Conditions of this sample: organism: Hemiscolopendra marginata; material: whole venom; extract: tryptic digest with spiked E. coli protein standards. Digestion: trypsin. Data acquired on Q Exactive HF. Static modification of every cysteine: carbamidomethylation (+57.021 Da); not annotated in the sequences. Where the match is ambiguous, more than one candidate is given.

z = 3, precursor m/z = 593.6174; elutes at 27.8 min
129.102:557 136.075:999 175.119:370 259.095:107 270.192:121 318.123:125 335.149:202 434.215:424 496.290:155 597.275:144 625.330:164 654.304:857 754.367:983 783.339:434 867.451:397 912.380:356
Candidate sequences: {"RIPEEELEEGYVCR": "near certain, 99%"}
Modified residues: only the fixed ones; Molecular formula: C75H119N21O27S; Calculated mass: 1777.8305 Da; Matched intensity: 90%; From protein: Venom protein (A0A646QCE5); Location: 341-354; Measured neutral mass: 1777.830 Da; Residues whose order the peaks leave open: R1-I2, P3-E4
Marked peaks: y1 (175.119); y2 (335.149); y3 (434.215); y4 (597.275); y5 (654.304); y6 (783.339); y7 (912.380); b2 (270.192); b4 (496.290); b5 (625.330); b6 (754.367); b7 (867.451); y2-NH3 (318.123); imm Y (136.075)